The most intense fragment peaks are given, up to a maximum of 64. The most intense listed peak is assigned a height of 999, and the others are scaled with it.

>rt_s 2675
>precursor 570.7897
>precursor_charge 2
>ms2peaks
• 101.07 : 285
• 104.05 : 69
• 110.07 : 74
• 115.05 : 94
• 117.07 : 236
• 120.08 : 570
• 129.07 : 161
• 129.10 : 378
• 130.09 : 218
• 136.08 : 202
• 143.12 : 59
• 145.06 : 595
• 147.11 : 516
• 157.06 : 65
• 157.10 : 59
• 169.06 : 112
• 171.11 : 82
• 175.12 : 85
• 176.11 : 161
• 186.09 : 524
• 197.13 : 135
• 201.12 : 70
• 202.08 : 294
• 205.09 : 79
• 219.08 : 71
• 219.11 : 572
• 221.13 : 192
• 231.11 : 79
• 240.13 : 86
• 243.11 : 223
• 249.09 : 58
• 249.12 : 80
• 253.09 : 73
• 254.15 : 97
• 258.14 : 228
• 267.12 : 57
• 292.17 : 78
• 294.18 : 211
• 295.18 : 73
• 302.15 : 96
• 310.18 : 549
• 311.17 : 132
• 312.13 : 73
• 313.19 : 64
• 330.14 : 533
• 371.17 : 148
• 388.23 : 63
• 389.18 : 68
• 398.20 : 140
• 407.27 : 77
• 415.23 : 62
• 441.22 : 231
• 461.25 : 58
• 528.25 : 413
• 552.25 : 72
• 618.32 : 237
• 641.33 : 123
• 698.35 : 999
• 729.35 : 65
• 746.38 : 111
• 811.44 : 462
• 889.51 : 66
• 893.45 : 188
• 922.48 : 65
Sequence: SGGQIGLSMYK (secure)
Calculated monoisotopic mass: 1139.5645 Da; Precursor error: +0.3 ppm; Bonds covered: 9 of 10; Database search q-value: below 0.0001; Residues the ladder does not order: S1-G2
Peak labels: 147.11 y1, 310.18 y2, 441.22 y3, 528.25 y4, 641.33 y5, 698.35 y6, 811.44 y7, 145.06 b2, 202.08 b3, 330.14 b4, 129.10 y1-H2O, 130.09 y1-NH3, 292.17 y2-H2O, 922.48 y8-NH3, 461.25 y8-H2O 2+, 312.13 b4-H2O, 117.07 a2, 302.15 a4, 115.05 internal GG, 143.12 internal IG-CO, 171.11 internal IG, 186.09 internal GQ, 201.12 internal LS, 240.13 internal GLS-H2O, 243.11 internal GGQ, 258.14 internal GLS, 389.18 internal GLSM, 101.07 imm(Q), 104.05 imm(M), 136.08 imm(Y)

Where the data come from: Sample source (organism): Drosophila melanogaster. Proteolysis: trypsin. Mass spectrometer Q Exactive, fragmentation HCD.